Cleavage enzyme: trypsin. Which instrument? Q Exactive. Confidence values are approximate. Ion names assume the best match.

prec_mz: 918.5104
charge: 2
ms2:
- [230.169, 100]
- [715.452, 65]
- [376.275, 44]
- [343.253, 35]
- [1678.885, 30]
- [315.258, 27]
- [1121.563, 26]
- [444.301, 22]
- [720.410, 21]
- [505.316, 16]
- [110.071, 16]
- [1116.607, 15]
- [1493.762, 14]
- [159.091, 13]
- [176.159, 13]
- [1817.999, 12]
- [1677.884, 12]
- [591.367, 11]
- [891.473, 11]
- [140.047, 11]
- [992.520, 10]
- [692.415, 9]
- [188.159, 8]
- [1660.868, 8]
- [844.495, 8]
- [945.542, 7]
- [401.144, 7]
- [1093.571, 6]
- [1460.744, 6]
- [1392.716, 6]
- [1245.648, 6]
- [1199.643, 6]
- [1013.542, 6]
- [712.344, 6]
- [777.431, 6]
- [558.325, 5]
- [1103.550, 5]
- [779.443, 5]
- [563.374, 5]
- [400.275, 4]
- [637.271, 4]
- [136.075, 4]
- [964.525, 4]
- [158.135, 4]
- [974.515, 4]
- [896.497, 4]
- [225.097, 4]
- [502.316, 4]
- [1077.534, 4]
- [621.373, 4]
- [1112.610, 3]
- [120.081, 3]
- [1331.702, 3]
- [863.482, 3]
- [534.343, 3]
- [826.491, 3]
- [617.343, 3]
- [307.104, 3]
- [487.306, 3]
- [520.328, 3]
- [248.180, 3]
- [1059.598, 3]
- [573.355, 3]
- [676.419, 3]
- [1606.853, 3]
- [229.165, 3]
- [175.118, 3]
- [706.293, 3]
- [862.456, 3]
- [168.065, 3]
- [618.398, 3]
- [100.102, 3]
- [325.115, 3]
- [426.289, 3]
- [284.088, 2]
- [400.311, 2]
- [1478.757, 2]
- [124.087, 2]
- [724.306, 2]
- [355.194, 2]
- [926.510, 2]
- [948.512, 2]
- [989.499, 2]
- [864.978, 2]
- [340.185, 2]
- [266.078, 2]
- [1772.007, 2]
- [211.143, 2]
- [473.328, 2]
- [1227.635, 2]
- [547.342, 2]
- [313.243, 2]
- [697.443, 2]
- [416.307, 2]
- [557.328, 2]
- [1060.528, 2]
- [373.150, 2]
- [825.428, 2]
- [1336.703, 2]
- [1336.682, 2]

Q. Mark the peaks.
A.
376.275: y1
505.316: y2
618.398: y3
715.452: y4
844.495: y5
945.542: y6
1116.607: y8
1245.648: y9
1392.716: y10
1493.762: y11
343.253: b1
444.301: b2
591.367: b3
720.410: b4
777.431: b5
891.473: b6
992.520: b7
1121.563: b8
1331.702: b10
1460.744: b11
487.306: y2-H2O
697.443: y4-H2O
826.491: y5-H2O
1227.635: y9-H2O
426.289: b2-H2O
573.355: b3-H2O
974.515: b7-H2O
1103.550: b8-H2O
315.258: a1
416.307: a2
563.374: a3
692.415: a4
863.482: a6
964.525: a7
1093.571: a8
211.143: int. PL
340.185: int. EPL
120.081: immonium F
230.169: tag ion

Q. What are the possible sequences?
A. (tmt)-ITFEGNTEPLEK(tmt) (99%)

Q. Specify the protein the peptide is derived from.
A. Stimulator of interferon genes protein (v1g246111, A7SLZ2), residues 259 to 270.

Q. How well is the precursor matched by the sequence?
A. The calculated m/z comes out at 918.5114, for an error of -1.1 ppm.

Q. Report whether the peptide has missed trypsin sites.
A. No, none.

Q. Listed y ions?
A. y1, y2, y3, y4, y5, y6, y8, y9, y10 and y11.